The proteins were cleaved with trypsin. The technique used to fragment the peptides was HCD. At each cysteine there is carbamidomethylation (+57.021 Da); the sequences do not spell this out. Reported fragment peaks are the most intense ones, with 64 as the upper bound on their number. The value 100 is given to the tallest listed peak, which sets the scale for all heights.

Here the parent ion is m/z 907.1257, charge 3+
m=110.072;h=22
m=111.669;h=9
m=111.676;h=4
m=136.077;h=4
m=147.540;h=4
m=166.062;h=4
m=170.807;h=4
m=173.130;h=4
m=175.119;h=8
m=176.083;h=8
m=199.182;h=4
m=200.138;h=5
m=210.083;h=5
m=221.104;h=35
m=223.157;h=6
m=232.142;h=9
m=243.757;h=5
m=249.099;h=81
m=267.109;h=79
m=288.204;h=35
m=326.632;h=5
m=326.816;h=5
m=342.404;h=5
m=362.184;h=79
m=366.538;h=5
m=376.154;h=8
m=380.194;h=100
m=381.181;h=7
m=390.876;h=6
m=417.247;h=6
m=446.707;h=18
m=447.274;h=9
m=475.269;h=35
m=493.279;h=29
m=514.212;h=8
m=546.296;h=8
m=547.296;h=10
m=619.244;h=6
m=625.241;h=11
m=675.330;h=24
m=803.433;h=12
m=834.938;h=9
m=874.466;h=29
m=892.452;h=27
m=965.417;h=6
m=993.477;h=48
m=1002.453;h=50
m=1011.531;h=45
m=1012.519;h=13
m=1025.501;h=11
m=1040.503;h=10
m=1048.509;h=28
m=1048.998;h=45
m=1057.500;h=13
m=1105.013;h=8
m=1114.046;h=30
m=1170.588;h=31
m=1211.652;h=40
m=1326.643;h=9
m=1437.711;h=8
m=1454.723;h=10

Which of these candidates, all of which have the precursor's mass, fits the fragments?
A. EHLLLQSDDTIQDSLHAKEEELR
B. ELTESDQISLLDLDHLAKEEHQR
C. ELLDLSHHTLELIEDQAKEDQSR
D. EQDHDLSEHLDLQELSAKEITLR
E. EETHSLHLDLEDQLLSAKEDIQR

The answer is A.

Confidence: 0.99
Fragment annotation: {"immonium H": 110.072, "y1": 175.119, "internal AK": 200.138, "b2-H2O": 249.099, "b2": 267.109, "y2": 288.204, "b3-H2O": 362.184, "b3": 380.194, "y3": 417.247, "b4-H2O": 475.269, "b4": 493.279, "y4": 546.296, "y5": 675.330, "y6": 803.433, "y14²⁺": 834.938, "y7": 874.466, "y15²⁺": 892.452, "y17²⁺": 993.477, "y8": 1011.531, "y18-H2O²⁺": 1048.509, "y18-NH3²⁺": 1048.998, "y18²⁺": 1057.500, "y19²⁺": 1114.046, "y20²⁺": 1170.588, "y10": 1211.652, "y12-NH3": 1437.711, "y12": 1454.723}